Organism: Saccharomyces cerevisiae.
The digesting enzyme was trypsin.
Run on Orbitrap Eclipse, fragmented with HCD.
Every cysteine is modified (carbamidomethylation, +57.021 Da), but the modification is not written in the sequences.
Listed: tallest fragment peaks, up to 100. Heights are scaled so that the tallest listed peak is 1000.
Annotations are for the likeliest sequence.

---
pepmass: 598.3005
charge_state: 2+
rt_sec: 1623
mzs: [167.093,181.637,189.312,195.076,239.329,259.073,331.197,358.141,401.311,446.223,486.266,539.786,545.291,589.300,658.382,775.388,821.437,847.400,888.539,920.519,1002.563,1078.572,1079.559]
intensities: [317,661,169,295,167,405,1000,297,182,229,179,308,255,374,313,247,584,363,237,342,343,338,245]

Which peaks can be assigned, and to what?
331.197 (y3+ +PSK); 446.223 (y4+ +D); 545.291 (y5+ +V); 821.437 (y7+ +YI); 259.073 (b2-NH3+); 358.141 (b3-NH3+); 847.400 (b7-H2O+); 589.300 (p-H2O++)

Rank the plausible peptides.
QM(ox)VYIVDPSK (prob. 0.90)

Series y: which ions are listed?
y3, y4, y5 and y7.